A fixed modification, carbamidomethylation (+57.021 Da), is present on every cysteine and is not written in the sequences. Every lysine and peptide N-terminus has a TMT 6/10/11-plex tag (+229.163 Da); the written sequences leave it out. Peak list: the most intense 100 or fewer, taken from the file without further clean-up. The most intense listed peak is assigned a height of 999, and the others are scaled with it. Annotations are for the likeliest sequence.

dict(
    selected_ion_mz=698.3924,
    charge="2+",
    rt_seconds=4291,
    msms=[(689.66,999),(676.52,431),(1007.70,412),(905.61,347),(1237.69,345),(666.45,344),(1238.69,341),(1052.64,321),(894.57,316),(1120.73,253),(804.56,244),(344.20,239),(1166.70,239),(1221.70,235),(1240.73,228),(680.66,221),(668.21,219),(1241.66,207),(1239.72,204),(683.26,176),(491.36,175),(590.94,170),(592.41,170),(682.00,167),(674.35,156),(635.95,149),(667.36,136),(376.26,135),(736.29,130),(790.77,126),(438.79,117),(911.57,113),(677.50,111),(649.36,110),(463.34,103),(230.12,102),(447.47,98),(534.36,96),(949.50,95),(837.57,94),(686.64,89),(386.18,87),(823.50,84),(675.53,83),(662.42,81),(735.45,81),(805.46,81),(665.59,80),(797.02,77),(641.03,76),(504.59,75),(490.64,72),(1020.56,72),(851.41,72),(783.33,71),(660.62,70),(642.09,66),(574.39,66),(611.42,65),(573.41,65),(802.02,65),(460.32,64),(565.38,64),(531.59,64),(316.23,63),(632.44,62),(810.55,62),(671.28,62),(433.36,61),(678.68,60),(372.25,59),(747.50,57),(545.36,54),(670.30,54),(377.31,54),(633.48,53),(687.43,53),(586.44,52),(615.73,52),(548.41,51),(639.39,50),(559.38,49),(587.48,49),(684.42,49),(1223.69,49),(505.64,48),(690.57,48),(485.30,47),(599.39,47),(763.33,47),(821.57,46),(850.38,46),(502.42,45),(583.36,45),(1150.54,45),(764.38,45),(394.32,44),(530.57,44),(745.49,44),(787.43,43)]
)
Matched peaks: a1 = 316.23, b1 = 344.20, y3-NH3 = 372.25, a2 = 463.34, y4-NH3 = 485.30, b2 = 491.36, y4 = 502.42, y5 = 573.41, b3-H2O = 574.39, b3 = 592.41, b4-NH3 = 632.44, b4 = 649.36, y6 = 660.62, precursor-H2O 2+ = 689.66, y7 = 747.50, y8-NH3 = 787.43, y8 = 804.56, b6 = 823.50, b7 = 894.57, y9 = 905.61, b8 = 1007.70, y10 = 1052.64, b9 = 1120.73, b10 = 1221.70
Top candidate: NFTGSSALLTR (confident)
Share of listed intensity explained: 37%; Cleavages seen: 10 of 10; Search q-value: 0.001; Organism: Homo sapiens; Neutral mass: 1394.770 Da

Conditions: The sample is from Homo sapiens. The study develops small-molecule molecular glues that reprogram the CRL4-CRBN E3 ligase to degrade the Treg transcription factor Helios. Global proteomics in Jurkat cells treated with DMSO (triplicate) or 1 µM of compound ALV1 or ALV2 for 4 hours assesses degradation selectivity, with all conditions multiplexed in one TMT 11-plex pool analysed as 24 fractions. The protein sample was treated with trypsin for digestion. MS/MS on Orbitrap Fusion Lumos, fragmentation by CID. Expect fragment mass errors of up to 0.5 m/z.